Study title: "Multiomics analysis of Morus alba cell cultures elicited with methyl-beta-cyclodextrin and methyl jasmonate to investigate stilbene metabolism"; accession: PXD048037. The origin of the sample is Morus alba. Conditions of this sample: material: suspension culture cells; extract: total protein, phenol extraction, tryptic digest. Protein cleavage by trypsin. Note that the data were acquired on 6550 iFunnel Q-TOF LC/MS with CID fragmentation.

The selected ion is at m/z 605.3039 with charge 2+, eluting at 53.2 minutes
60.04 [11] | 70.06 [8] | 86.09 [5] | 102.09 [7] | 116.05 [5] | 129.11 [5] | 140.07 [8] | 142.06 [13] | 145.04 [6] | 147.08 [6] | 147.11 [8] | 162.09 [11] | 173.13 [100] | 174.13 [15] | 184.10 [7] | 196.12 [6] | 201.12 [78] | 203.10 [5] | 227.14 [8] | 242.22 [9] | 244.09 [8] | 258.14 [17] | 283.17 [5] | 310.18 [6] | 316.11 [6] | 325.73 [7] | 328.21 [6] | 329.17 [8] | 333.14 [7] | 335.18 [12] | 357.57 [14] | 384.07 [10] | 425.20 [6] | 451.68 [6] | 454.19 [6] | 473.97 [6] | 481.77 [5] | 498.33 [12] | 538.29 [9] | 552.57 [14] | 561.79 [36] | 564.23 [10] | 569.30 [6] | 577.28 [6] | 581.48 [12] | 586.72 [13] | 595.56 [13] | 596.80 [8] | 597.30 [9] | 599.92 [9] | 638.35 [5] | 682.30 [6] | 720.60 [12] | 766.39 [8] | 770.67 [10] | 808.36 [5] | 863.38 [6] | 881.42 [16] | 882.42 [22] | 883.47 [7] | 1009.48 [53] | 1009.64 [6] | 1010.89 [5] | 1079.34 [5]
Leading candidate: SLGADEVLDYK (99%)
Mods: none; Matched intensity: 53%; Backbone bonds with an ion: 9 of 10; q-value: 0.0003; Observed mass: 1208.593 Da; Order not shown by the fragments: E6-V7
Annotated peaks: imm. S at 60.04, imm. L/I at 86.09, y1 at 147.11, a2 at 173.13, a2 iso1 at 174.13, b2 at 201.12, b3 at 258.14, y2 at 310.18, int(ADE) at 316.11, y3 at 425.20, y4 at 538.29, y10²⁺ at 561.79, prec-NH3²⁺ at 596.80, prec-NH3²⁺ iso1 at 597.30, y6 at 766.39, y7 at 881.42, b9-H2O at 882.42, y9 at 1009.48